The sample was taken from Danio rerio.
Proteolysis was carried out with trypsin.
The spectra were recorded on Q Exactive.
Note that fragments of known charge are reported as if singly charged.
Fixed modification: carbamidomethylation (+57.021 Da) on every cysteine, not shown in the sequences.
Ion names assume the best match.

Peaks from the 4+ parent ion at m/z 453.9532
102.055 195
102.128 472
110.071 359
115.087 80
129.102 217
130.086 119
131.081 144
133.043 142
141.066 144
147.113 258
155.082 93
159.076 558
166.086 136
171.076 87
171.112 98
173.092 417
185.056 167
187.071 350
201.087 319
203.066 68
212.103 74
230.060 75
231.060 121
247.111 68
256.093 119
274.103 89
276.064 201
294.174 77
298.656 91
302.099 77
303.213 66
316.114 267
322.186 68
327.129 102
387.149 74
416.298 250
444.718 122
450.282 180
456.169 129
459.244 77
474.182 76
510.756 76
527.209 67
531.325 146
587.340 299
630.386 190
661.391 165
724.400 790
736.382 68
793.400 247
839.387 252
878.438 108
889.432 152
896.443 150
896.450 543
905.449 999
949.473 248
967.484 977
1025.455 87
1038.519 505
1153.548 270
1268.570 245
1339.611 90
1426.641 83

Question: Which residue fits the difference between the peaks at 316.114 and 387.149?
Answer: Observed difference: 71.035. Matching residue: alanine (A). Residue mass: 71.037.

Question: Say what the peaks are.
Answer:
102.055	immonium E
110.071	immonium H
129.102	y1-H2O
130.086	y1-NH3
131.081	int. AS-CO
141.066	int. AS-H2O
147.113	y1
159.076	int. AS
173.092	a2
187.071	int. DA
201.087	b2
203.066	int. DD-CO
231.060	int. DD
256.093	int. DAS-H2O
274.103	int. DAS
294.174	y4²⁺
302.099	int. ADD
303.213	y2
316.114	b3
387.149	b4
450.282	y3
456.169	b5-H2O
474.182	b5
510.756	y9-H2O²⁺
527.209	b6-H2O
587.340	y4
724.400	y5
878.438	y7-H2O
896.450	y7
949.473	y8-H2O
967.484	y8
1038.519	y9
1153.548	y10
1268.570	y11
1339.611	y12
1426.641	y13

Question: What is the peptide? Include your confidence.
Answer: AEDASADDAAGDHHFRK
Confidence in the match: 0.99

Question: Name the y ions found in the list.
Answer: y1, y2, y3, y4, y5, y7, y8, y9, y10, y11, y12 and y13.

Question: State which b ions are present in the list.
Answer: b2, b3, b4 and b5.

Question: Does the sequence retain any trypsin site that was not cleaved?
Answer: Total missed: 1 (after R16).

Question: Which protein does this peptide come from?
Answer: SERPINE1 mRNA-binding protein 1 isoform X1 (serbp1a, F1Q5Q3), residues 308 to 324.